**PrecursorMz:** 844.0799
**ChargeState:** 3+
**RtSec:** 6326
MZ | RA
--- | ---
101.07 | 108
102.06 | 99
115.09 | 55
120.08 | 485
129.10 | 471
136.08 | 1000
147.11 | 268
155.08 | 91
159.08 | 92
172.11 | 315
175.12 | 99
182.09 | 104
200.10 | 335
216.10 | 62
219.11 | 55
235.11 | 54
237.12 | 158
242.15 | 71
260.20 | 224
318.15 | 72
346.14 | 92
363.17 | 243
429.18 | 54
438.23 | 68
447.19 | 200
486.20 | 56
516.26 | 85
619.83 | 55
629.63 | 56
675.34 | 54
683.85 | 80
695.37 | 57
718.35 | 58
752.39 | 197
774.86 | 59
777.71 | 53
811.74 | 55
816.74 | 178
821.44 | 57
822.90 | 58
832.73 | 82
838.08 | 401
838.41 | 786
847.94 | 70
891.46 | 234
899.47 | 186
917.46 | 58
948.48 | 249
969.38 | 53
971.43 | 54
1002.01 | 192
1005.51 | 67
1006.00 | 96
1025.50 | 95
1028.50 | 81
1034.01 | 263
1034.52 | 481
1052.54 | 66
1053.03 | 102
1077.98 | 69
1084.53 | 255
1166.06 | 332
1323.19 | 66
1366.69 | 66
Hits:
  QAYTGNNSSQIQAAM[+15.9949]KGFEEVIK	very high, 99%
PTMs: oxidation on M15
Formula: C108H172N30O38S
Backbone bonds with an ion: 12 of 22
Protein's organism: Homo sapiens
Ions assigned: 101.07 (a_1); 102.06 (Imm-E); 120.08 (Imm-F); 129.10 (y_1-H2O); 136.08 (Imm-Y); 147.11 (y_1); 159.08 (TG internal); 172.11 (a_2); 182.09 (b_2-H2O); 200.10 (b_2); 216.10 (SQ internal); 235.11 (AY internal); 242.15 (QI internal); 260.20 (y_2); 346.14 (b_3-NH3); 363.17 (b_3); 447.19 (b_4-NH3); 619.83 (y_11^2); 675.34 (y_12-NH3^2); 683.85 (y_12^2); 777.71 (y_21^3); 821.44 (y_7); 838.08 (precursor-H2O^3); 838.41 (precursor-NH3^3); 847.94 (y_15^2); 891.46 (y_16^2); 948.48 (y_17^2); 1002.01 (y_19-CH4SO^2); 1005.51 (y_18^2); 1025.50 (y_19-NH3^2); 1034.01 (y_19^2); 1034.52 (y_19^2 isotope); 1052.54 (y_20-CH4SO^2); 1053.03 (y_20-CH4SO^2 isotope); 1077.98 (b_20-NH3^2); 1084.53 (y_20^2); 1166.06 (y_21^2); 1366.69 (y_12)

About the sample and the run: Organism(s): Homo sapiens. Recorded for this sample: strain: K562; material: nuclear fraction; extract: total protein; method: nanoLC-MS/MS Q Exactive Plus, data-dependent. The peptides result from digestion with trypsin. Fragment ions were generated by HCD.